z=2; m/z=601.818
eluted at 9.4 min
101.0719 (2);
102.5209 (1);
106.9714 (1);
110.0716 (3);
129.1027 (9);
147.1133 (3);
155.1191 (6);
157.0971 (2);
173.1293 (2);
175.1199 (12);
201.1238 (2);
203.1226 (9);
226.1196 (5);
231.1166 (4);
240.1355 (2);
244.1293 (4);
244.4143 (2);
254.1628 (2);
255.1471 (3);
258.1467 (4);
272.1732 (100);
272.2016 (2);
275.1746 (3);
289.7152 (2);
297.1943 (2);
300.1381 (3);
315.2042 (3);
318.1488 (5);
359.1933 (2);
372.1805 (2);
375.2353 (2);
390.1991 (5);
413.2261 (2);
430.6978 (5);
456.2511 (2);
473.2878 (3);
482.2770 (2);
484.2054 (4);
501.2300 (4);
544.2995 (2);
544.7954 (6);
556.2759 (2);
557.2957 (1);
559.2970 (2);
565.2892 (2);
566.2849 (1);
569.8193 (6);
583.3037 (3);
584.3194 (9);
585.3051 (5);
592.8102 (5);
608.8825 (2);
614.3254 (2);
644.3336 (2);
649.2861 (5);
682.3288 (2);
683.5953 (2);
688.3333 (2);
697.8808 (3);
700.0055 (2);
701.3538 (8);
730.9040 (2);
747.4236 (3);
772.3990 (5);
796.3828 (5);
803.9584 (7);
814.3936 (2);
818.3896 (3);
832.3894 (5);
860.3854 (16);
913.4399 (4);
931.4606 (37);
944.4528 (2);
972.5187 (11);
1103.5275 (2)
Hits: {"VMSIQEKDPR": "secure, 99%"}
Bonds covered: 7 of 9
Species: Acididesulfobacillus acetoxydans
Fragment annotation: y(1) 175.12 | y(2) 272.17 | y(5) 644.33 | y(6) 772.40 | y(8) 972.52 | b(2) 231.12 | b(3) 318.15 | b(5) 559.30 | b(6) 688.33 | b(8) 931.46 | y(2)-18 254.16 | y(2)-17 255.15 | b(3)-18 300.14 | b(4)-18 413.23 | b(8)-18 913.44 | a(2) 203.12 | precursor-18^2 592.81 | SI-28 internal 173.13 | SI internal 201.12 | EK-18 internal 240.14 | KD internal 244.13 | EK internal 258.15 | QEKD internal 501.23 | Q immonium 101.07

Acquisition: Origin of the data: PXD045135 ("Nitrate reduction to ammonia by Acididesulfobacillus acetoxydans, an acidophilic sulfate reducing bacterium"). The sample was obtained from Acididesulfobacillus acetoxydans. Acididesulfobacillus acetoxydans, an acidophilic sulfate reducer, was grown with nitrate or sulfate as electron acceptor to find enzymes of dissimilatory nitrate reduction to ammonium. Comparative proteomics of four biological replicates per condition was performed. Sample details: strain: DSM 29876; material: cells; medium: anoxic basal medium with glycerol and yeast extract; time: mid-exponential phase; treatment: nitrate as electron acceptor (20 mM nitrate). Proteins were digested with trypsin. Precursors were fragmented using HCD; instrument: Orbitrap Exploris 480.